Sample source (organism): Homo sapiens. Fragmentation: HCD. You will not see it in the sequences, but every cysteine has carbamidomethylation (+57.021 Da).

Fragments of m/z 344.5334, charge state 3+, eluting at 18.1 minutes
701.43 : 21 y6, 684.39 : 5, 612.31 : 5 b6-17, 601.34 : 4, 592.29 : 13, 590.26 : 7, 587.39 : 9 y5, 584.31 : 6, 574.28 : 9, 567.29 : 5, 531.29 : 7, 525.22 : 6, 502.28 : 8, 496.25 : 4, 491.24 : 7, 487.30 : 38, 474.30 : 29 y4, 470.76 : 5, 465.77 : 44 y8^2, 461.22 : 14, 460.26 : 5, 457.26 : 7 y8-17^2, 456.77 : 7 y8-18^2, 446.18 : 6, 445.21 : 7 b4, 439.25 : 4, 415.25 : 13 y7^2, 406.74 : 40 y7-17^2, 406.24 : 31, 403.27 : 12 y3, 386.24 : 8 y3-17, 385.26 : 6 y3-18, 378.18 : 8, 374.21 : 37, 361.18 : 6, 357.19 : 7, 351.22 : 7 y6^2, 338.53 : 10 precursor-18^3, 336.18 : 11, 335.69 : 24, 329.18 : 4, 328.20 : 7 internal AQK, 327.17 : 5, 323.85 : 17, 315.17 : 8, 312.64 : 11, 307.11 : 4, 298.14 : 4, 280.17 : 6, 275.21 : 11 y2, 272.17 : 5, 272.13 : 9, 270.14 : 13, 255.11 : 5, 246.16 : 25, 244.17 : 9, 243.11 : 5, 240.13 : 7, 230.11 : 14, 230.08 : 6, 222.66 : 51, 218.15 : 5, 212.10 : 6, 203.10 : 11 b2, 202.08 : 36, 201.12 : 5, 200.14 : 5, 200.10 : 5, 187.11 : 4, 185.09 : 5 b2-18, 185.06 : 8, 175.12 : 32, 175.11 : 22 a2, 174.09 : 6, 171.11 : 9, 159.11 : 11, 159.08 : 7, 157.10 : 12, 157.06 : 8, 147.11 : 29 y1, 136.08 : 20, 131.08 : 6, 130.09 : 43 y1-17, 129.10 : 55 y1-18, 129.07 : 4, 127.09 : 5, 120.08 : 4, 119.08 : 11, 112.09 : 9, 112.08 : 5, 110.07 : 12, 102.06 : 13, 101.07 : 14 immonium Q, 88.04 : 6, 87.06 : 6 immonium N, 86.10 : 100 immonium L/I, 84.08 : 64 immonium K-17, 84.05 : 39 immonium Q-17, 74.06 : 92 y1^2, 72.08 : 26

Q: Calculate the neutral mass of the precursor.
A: 1030.578 Da, where the mass equals 3 times (m/z − 1.00728).

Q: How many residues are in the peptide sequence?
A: Residue count: 9.

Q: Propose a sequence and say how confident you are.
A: TTQNLAQKK
Assignment confidence: 0.99

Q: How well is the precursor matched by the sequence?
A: The error is +1.2 ppm, given a calculated m/z of 344.5330.

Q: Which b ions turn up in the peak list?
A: b2 and b4.

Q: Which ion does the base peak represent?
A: It is immonium L/I at m/z 86.10: the immonium ion of leucine or isoleucine.